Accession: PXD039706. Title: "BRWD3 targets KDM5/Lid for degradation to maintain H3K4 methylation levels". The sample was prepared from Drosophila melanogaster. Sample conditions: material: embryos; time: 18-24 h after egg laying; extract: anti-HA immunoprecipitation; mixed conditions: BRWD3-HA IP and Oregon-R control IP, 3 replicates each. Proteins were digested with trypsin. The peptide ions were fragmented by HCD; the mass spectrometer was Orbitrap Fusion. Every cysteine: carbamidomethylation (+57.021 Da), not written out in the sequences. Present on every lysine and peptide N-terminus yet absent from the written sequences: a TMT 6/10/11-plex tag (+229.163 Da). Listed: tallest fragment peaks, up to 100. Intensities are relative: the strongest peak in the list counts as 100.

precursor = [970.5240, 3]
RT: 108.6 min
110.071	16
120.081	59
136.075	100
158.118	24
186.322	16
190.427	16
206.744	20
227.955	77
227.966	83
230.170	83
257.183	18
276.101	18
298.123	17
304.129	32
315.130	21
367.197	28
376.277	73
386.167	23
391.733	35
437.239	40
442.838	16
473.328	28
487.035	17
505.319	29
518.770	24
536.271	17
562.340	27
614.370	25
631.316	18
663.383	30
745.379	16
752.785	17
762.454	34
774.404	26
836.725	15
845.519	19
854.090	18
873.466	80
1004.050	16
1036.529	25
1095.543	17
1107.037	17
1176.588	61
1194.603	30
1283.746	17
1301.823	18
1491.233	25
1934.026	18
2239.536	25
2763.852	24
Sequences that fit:
1. AELACVYASLILVDDDVAVTGEK	fairly confident, 90%
Elemental formula: C123[13C]8H215N27[15N]2O42S
Theoretical neutral mass: 2908.5509 Da
Intensity explained: 40%
Bond coverage: 10 of 22
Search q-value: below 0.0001
Protein: Large ribosomal subunit protein P1 (RpLP1, P08570)
Protein positions: 5-27
Taxon: Drosophila melanogaster
Observed mass: 2908.550 Da
Assignments: 136.075 -> imm. Y, 230.170 -> tag ion, 376.277 -> y1+, 505.319 -> y2+, 562.340 -> y3+, 614.370 -> b4+, 663.383 -> y4+, 762.454 -> y5+, 774.404 -> b5+, 873.466 -> b6+, 1036.529 -> b7+, 1176.588 -> b9-H2O+, 1194.603 -> b9+